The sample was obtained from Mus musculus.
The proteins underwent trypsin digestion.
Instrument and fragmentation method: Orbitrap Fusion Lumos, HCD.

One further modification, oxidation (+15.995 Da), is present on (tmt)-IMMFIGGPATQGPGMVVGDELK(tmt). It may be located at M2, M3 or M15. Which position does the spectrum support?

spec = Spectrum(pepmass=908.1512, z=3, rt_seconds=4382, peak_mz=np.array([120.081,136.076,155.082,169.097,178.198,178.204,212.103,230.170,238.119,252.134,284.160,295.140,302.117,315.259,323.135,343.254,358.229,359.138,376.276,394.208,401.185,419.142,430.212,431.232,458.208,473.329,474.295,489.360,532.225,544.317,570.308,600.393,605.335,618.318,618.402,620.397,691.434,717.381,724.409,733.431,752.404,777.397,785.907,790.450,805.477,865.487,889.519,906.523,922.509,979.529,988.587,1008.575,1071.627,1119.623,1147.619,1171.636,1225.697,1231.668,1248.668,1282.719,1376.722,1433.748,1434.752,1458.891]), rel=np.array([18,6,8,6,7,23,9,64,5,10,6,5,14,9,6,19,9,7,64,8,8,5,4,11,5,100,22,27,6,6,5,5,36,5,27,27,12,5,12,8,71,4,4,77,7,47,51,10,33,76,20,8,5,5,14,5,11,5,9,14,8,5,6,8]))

So it is M15: (tmt)-IMMFIGGPATQGPGM(ox)VVGDELK(tmt). Putting the modification on M15 matches b4 at 752.404, b5 at 865.487 and b7 at 979.529; putting it on M3 does not. The modification must be on M15, not on M2, to fit b4 at 752.404, b5 at 865.487 and b7 at 979.529.

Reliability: confident, 98%
Labelled peaks: 376.276: y1 | 489.360: y2 | 618.402: y3 | 733.431: y4 | 790.450: y5 | 889.519: y6 | 988.587: y7 | 343.254: b1 | 474.295: b2 | 605.335: b3 | 752.404: b4 | 865.487: b5 | 922.509: b6 | 979.529: b7 | 1147.619: b9 | 1248.668: b10 | 1376.722: b11 | 1433.748: b12 | 600.393: y3-H2O | 1071.627: y8-CH4SO | 1225.697: y10-CH4SO | 1282.719: y11-CH4SO | 315.259: a1 | 724.409: a4 | 1119.623: a9 | 155.082: GP internal | 169.097: PA internal | 212.103: GGP internal | 302.117: PGM(ox) internal | 359.138: GPGM(ox) internal | 401.185: PGM(ox)V internal | 120.081: Imm-F | 230.170: tag ion | 1434.752: b12 isotope